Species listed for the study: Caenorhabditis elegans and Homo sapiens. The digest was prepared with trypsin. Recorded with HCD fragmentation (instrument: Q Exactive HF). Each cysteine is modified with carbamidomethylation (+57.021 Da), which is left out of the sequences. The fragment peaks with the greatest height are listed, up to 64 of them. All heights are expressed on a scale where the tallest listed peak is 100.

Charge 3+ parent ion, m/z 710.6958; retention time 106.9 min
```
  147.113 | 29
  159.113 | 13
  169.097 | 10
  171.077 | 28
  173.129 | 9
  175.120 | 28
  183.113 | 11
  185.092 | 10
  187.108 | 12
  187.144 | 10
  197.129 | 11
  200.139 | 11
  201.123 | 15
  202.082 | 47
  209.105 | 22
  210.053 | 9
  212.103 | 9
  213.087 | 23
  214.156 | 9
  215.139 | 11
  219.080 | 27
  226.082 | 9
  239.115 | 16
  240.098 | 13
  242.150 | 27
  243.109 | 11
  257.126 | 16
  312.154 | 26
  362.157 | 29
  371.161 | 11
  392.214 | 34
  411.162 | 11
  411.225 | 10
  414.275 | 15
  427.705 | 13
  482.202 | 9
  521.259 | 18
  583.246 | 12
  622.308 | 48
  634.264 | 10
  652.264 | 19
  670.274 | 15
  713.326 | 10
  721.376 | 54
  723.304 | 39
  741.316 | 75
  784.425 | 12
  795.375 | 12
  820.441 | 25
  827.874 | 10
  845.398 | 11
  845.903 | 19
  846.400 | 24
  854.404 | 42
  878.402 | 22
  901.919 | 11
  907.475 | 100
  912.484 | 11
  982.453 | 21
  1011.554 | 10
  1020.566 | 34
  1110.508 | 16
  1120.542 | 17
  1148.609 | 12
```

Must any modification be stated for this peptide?
No.

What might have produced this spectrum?
AHSDATSALQQISVVTESGTK (99%)

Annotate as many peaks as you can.
907.475  y9
741.316  b8
721.376  y7
622.308  y6
854.404  b9
723.304  b8-18
392.214  y4
1020.566  y10
147.113  y1
362.157  b8-18^2
242.150  internal LQ
820.441  y8
209.105  b2
982.453  b10
652.264  b7-18
521.259  y5
1110.508  b11
257.126  internal QQ
201.123  internal IS
670.274  b7
159.113  internal SV-28
427.705  b9^2
187.108  internal SV
1148.609  y11
583.246  b6
371.161  b8^2
411.162  b4
183.113  internal IS-18
713.326  a8
169.097  internal SV-18
173.129  internal IS-28
482.202  b5
214.156  internal LQ-28

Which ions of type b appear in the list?
b2, b4, b5, b6, b7, b8, b9, b10 and b11.

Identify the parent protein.
CUB_2 domain-containing protein (irg-8, H2L0Q1, Caenorhabditis elegans), residues 52 to 72; it is shared, with other genes numbering 1.

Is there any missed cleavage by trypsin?
No, none.

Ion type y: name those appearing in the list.
y1, y4, y5, y6, y7, y8, y9, y10 and y11.